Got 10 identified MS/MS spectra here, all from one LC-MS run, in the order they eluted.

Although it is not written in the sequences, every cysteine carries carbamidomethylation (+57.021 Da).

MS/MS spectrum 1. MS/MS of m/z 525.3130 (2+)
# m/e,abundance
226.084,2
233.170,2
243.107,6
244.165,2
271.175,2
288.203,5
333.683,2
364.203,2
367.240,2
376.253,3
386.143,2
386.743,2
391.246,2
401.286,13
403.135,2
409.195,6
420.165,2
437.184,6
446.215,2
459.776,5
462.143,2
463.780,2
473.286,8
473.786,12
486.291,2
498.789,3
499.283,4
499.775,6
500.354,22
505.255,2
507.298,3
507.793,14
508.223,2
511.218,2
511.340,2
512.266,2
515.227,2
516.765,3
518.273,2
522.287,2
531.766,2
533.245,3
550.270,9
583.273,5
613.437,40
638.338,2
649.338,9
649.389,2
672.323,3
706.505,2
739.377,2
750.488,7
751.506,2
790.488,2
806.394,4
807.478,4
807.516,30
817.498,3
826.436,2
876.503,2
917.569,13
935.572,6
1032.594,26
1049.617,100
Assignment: NQGHLVLIR
Match confidence: high
Competing matches: none
Modified residues: none | Error: -2.6 ppm | Matched intensity: 63%
Annotation: b2-NH3 (226.084); b2 (243.107); y2-NH3 (271.175); y2 (288.203); y6-NH3^2+ (367.240); y3 (401.286); a4 (409.195); b4-NH3 (420.165); b4 (437.184); y8-NH3^2+ (459.776); y4 (500.354); b5-NH3 (533.245); b5 (550.270); y5 (613.437); b6 (649.338); y6 (750.488); y7-NH3 (790.488); y7 (807.516); y8 (935.572); precursor (1049.617)

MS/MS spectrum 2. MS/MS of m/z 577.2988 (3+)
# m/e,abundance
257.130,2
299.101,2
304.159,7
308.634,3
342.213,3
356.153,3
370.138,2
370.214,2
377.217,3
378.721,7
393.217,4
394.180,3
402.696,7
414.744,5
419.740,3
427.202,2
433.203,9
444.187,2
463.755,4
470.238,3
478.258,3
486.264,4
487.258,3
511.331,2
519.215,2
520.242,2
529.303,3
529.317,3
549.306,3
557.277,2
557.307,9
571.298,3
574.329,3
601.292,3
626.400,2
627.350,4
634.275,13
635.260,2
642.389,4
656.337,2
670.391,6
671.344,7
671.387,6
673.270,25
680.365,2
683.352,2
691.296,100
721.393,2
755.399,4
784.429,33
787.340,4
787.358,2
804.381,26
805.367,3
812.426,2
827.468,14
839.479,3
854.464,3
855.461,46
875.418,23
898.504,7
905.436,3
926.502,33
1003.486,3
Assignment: SRLEALGGAALGNSEER
Match confidence: high
Competing matches: none
Modified residues: none | Error: -0.5 ppm | Matched intensity: 71%
Annotation: y2 (304.159); y5-H2O^2+ (308.634); y7-NH3^2+ (394.180); y7^2+ (402.696); y3 (433.203); b10^2+ (463.755); b4 (486.264); y4 (520.242); b5 (557.307); precursor-H2O^3+ (571.298); y5 (634.275); a6 (642.389); b6 (670.391); y6 (691.296); b8 (784.429); y7-NH3 (787.358); y7 (804.381); a9 (827.468); b9 (855.461); y8 (875.418); a10 (898.504); b10 (926.502); y10 (1003.486)

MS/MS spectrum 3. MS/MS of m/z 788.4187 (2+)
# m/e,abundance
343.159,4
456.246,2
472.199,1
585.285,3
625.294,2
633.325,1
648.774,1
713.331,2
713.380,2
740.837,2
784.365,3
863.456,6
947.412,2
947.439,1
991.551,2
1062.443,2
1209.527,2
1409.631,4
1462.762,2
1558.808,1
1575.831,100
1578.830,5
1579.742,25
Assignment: INDLEKPSIIYDR
Match confidence: fairly high
Competing matches: none
Modified residues: none | Error: -4.8 ppm | Matched intensity: 68%
Annotation: b3 (343.159); b4 (456.246); b5 (585.285); b6 (713.380); y7 (863.456); y8 (991.551); precursor (1575.831)

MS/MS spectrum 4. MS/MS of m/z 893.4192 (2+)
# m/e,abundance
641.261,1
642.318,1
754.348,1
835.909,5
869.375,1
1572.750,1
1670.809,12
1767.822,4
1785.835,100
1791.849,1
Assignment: DPQYHIDGIQDSLER
Match confidence: fairly high
Competing matches: none
Modified residues: none | Error: -5.1 ppm | Matched intensity: 95%
Annotation: b5 (641.261); b6 (754.348); y14^2+ (835.909); b7 (869.375); y14 (1670.809); precursor (1785.835)

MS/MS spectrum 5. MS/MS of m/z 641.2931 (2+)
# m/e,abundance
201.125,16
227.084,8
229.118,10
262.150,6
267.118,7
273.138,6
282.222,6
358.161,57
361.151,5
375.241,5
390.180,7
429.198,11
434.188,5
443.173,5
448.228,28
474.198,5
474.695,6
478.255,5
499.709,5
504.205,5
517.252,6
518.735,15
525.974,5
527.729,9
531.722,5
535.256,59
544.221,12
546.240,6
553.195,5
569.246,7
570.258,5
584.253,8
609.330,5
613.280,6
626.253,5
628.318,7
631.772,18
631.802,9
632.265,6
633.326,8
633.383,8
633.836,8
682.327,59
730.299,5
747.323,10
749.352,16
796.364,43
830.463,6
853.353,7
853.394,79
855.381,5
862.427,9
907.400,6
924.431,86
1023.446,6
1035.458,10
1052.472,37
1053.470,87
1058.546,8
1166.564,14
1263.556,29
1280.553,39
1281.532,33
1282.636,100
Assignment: DIEAGNFSWSR
Match confidence: high
Competing matches: none
Modified residues: none | Error: -5.4 ppm | Matched intensity: 55%
Annotation: a2 (201.125); b2 (229.118); y2 (262.150); b3 (358.161); SWS internal (361.151); y6-NH3^2+ (390.180); b4 (429.198); y3 (448.228); y4-H2O (517.252); y9-NH3^2+ (518.735); y4 (535.256); y5 (682.327); b7-NH3 (730.299); b7 (747.323); y6 (796.364); y7 (853.394); y8-NH3 (907.400); y8 (924.431); y9-H2O (1035.458); y9 (1053.470); y10 (1166.564)

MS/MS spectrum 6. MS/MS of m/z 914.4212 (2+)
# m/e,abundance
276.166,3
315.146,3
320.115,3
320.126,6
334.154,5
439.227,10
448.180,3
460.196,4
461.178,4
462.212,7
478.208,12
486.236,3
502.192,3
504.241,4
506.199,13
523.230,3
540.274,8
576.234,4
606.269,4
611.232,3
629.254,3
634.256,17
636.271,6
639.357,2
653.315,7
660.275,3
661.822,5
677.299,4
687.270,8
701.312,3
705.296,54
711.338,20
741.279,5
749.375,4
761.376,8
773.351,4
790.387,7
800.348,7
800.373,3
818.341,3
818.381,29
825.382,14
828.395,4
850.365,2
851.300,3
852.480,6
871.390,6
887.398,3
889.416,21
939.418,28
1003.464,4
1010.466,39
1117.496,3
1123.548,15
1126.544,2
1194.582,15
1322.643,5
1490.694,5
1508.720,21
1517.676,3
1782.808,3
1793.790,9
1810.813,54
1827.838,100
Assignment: GDFWQALANNGNTYTR
Match confidence: high
Competing matches: none
Modified residues: none | Error: -3.2 ppm | Matched intensity: 73%
Annotation: y2 (276.166); WQ internal (315.146); b3 (320.126); FW internal (334.154); y3 (439.227); FWQ internal (462.212); a4 (478.208); b4 (506.199); y4 (540.274); a5 (606.269); b5 (634.256); y12-NH3^2+ (653.315); y12^2+ (661.822); a6 (677.299); b6 (705.296); y6 (711.338); a7 (790.387); b7-H2O (800.373); b7 (818.381); y7 (825.382); y14^2+ (828.395); b8 (889.416); y8 (939.418); b9 (1003.464); y9 (1010.466); b10 (1117.496); y10 (1123.548); y11 (1194.582); y12 (1322.643); y13-H2O (1490.694); y13 (1508.720); precursor (1827.838)

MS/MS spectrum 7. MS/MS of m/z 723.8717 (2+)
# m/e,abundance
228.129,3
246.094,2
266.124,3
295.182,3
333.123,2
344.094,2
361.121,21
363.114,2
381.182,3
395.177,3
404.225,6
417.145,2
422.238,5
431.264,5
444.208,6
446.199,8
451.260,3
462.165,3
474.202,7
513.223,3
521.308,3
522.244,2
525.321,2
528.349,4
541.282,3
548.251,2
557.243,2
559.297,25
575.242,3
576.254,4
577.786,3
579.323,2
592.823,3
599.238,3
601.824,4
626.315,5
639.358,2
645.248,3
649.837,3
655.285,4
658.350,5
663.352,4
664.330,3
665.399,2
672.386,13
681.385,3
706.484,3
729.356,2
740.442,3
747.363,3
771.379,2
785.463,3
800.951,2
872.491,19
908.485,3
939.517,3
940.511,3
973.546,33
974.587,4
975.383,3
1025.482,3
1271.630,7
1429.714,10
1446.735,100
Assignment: MNDITSILHQFK
Match confidence: high
Competing matches: none
Modified residues: none | Error: -3.3 ppm | Matched intensity: 65%
Annotation: b2 (246.094); a3 (333.123); b3-NH3 (344.094); b3 (361.121); y3-H2O (404.225); y3 (422.238); NDIT internal (444.208); b4 (474.202); y4-H2O (541.282); b5-H2O (557.243); y4 (559.297); b5 (575.242); y10-NH3^2+ (592.823); b6-NH3 (645.248); y11-NH3^2+ (649.837); y11^2+ (658.350); y5 (672.386); y6 (785.463); y7 (872.491); y8 (973.546); precursor (1446.735)

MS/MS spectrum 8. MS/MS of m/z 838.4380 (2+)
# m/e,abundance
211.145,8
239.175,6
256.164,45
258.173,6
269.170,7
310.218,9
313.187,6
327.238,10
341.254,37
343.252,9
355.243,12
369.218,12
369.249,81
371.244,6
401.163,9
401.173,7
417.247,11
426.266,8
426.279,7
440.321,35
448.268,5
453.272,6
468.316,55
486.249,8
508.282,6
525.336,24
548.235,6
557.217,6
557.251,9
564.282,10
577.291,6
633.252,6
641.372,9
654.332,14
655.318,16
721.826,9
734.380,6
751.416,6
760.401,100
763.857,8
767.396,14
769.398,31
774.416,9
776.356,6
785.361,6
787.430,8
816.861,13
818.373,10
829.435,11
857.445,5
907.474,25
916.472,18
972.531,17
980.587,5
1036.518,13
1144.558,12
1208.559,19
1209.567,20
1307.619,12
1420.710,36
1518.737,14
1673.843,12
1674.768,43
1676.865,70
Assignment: AALIVGDEFPVM(ox)ELR
Match confidence: high
Competing matches: none
Modified residues: oxidation on M12 | Error: -2.2 ppm | Matched intensity: 57%
Annotation: b3 (256.164); a4 (341.254); b4 (369.249); VGDE internal (401.163); y3 (417.247); a5 (440.321); b5 (468.316); b6 (525.336); y4 (564.282); y6 (760.401); y13^2+ (767.396); b8 (769.398); precursor-H2O^2+ (829.435); y7 (907.474); b9 (916.472); y8 (1036.518); y10-CH4SO (1144.558); y10 (1208.559); y10 M+1 (1209.567); y11 (1307.619); y12 (1420.710)

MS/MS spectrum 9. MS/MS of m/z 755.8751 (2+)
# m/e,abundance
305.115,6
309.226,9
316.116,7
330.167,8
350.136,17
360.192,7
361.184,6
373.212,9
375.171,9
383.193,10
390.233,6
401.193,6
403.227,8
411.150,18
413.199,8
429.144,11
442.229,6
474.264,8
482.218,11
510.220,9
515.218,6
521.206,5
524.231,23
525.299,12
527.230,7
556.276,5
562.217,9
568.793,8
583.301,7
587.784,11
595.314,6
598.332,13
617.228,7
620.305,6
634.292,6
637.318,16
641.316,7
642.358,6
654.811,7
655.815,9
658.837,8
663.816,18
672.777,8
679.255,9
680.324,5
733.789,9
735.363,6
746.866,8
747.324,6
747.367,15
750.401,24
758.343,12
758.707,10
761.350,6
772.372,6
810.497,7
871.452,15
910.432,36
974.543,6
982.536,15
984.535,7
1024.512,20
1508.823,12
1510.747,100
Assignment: LASESLCLLDDFK
Match confidence: high
Competing matches: none
Modified residues: only the fixed ones | Error: -1.9 ppm | Matched intensity: 39%
Annotation: ESL internal (330.167); b4-H2O (383.193); y4 (524.231); b6-H2O (583.301); y10^2+ (620.305); y5 (637.318); y11-H2O^2+ (654.811); y11^2+ (663.816); precursor-H2O^2+ (746.866); precursor-NH3^2+ (747.367); y6 (750.401); b7 (761.350); y7 (910.432); precursor (1510.747)

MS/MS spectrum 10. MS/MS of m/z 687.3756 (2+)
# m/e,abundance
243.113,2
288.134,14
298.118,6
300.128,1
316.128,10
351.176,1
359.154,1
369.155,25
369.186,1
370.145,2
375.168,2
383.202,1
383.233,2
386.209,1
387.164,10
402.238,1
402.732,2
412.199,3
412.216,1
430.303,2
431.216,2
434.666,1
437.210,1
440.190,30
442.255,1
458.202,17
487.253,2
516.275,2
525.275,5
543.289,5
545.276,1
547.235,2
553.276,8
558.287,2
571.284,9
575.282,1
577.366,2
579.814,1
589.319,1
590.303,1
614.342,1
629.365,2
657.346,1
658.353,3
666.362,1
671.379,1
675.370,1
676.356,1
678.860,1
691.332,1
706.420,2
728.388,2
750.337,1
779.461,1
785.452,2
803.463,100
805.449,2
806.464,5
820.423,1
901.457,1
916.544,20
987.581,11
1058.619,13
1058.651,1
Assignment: EWAAIPEFLGLK
Match confidence: high
Competing matches: none
Modified residues: none | Error: -1.8 ppm | Matched intensity: 81%
Annotation: a2 (288.134); b2-H2O (298.118); b2 (316.128); b3-H2O (369.155); b3 (387.164); y7^2+ (402.238); y4 (430.303); b4-H2O (440.190); b4 (458.202); IPEF internal (487.253); a5 (543.289); b5-H2O (553.276); b5 (571.284); y5 (577.366); y11-NH3^2+ (614.342); precursor-NH3^2+ (678.860); y6 (706.420); y7-H2O (785.452); y7 (803.463); y8 (916.544); y9 (987.581); y10 (1058.619)

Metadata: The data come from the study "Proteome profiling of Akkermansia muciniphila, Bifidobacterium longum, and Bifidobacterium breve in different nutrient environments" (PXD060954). Sample organism: Akkermansia muciniphila ATCC BAA-835. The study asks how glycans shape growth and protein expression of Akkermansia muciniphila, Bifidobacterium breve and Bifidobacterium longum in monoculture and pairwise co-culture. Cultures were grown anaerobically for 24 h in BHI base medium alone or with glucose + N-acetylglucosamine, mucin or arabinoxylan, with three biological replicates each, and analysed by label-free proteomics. Experimental condition: strain: ATCC BAA-835; treatment: monoculture; medium: BHI base medium; material: cell pellet; time: 24 h. The proteins were cleaved with trypsin. Spectrometer: timsTOF Pro.